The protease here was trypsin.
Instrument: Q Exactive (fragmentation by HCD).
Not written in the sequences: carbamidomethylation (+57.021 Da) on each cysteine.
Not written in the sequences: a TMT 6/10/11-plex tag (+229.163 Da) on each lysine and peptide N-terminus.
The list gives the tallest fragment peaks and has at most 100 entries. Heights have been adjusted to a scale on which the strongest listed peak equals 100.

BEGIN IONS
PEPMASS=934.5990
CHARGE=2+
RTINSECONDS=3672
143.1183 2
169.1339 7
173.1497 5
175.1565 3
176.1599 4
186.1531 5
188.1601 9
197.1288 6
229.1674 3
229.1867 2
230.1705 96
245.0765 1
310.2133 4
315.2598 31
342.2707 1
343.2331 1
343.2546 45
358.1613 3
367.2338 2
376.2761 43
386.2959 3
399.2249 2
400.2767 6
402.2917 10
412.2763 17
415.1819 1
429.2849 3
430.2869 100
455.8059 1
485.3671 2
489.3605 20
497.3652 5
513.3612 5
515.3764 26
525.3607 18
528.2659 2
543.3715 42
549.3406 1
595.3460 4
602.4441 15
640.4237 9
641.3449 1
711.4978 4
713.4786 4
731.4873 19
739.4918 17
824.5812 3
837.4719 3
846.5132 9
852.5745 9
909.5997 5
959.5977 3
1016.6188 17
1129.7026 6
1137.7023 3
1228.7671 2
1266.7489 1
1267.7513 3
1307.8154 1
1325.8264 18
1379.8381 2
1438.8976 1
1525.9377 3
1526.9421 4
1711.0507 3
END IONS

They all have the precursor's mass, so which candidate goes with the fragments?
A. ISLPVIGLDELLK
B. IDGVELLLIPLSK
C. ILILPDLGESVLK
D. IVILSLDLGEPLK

ISLPVIGLDELLK, labeled A. Matched b and y ions stand at 22 for A, 3 for B, 5 for C and 5 for D.

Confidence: 0.99
What each peak is: y1 (376.2761) | y2 (489.3605) | y3 (602.4441) | y4 (731.4873) | y5 (846.5132) | y6 (959.5977) | y7 (1016.6188) | y8 (1129.7026) | y9 (1228.7671) | y10 (1325.8264) | y11 (1438.8976) | y12 (1525.9377) | b1 (343.2546) | b2 (430.2869) | b3 (543.3715) | b4 (640.4237) | b5 (739.4918) | b6 (852.5745) | b7 (909.5997) | b9 (1137.7023) | b10 (1266.7489) | b11 (1379.8381) | y4-H2O (713.4786) | y10-H2O (1307.8154) | b2-H2O (412.2763) | b3-H2O (525.3607) | a1 (315.2598) | a2 (402.2917) | a3 (515.3764) | a5 (711.4978) | a6 (824.5812) | internal-PV-CO (169.1339) | internal-PV (197.1288) | internal-DE (245.0765) | internal-LPV (310.2133) | internal-LDE (358.1613) | internal-PVIG (367.2338) | internal-IGLD (399.2249) | internal-GLDE (415.1819) | internal-PVIGLD (595.3460) | intact tag (230.1705) | y12+i (1526.9421)